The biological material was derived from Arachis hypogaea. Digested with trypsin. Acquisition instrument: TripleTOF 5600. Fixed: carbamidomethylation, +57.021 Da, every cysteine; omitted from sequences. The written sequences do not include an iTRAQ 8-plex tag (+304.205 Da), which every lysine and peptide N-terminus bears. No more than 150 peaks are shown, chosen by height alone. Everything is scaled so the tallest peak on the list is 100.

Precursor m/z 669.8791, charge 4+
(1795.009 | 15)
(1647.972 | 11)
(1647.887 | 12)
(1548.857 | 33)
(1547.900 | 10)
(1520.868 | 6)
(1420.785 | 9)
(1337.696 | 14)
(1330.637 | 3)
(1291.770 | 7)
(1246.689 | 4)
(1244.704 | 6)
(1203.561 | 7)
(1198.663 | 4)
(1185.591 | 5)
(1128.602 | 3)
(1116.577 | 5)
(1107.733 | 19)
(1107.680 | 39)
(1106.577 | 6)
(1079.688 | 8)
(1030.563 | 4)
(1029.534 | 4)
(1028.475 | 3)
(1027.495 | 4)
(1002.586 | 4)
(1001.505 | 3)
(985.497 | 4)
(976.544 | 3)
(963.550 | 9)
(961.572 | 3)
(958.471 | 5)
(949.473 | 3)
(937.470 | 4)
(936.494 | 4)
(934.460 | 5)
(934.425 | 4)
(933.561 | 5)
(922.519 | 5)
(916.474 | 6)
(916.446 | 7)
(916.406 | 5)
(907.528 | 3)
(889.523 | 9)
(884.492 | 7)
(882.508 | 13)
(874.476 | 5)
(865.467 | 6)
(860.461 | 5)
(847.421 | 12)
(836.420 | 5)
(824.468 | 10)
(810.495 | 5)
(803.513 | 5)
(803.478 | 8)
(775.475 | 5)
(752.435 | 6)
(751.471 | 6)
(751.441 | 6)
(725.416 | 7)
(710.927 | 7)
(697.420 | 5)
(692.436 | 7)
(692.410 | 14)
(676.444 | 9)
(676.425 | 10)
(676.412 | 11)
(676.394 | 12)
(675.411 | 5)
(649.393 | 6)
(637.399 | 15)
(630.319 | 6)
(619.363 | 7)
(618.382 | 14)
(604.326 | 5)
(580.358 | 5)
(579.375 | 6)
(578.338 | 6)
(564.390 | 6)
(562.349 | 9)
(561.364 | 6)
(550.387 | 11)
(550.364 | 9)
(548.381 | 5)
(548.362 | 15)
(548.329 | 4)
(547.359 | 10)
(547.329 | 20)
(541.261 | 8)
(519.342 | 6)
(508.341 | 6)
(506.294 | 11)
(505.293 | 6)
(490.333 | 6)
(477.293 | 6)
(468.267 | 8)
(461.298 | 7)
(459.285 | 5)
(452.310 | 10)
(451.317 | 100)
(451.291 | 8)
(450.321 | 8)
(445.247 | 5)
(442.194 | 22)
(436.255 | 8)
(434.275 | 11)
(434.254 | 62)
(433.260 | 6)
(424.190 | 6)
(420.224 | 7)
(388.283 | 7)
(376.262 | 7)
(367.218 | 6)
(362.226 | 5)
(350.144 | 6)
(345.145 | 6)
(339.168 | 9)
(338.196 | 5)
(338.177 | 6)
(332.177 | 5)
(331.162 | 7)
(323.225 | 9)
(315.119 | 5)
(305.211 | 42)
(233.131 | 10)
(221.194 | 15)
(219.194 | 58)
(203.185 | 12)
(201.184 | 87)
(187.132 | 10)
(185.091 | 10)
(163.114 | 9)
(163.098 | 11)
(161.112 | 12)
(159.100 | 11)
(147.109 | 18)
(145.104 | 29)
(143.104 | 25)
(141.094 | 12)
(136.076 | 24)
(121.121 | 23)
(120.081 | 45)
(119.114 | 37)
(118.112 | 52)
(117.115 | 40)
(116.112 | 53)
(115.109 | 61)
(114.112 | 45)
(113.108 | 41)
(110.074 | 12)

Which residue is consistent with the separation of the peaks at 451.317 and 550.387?
The gap comes to 99.070. The residue that fits is valine (V), residue mass 99.068.

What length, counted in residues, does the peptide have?
Its length is 16 residues.

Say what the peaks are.
451.317,y1 +K
550.387,y2 +V
751.471,y4 +NS
882.508,y5 +M
434.254,b1 +E
547.329,b2 +L
618.382,b3 +A
1107.680,b5 +GK
1291.770,b7 +PS
710.927,b8^2 +E
1548.857,b9 +Q
1647.972,b10 +V
824.468,b10^2
1795.009,b11 +F
963.550,b12^2 +M
865.467,y5-17
637.399,b7-18^2
519.342,a2
442.194,internal PSEQ
541.261,internal PSEQV
561.364,internal AGK
305.211,whole tag
113.108,tag reporter
114.112,tag reporter
115.109,tag reporter
116.112,tag reporter
117.115,tag reporter
118.112,tag reporter
119.114,tag reporter
121.121,tag reporter
548.329,b2+i

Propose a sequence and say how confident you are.
ELAGKPSEQVFMNSVK (prob. 99%)

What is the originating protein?
SEC7 domain-containing protein (Ahy_B04g068880, A0A444ZAW5), residues 970 to 985 (other genes whose proteins hold it: 1).

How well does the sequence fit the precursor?
Calc. m/z 669.8844, error -7.9 ppm.

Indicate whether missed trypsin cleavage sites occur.
No, none.

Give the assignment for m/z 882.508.
The peak at m/z 882.508 belongs to y5, i.e. the last 5 residues (MNSVK), charge 1+.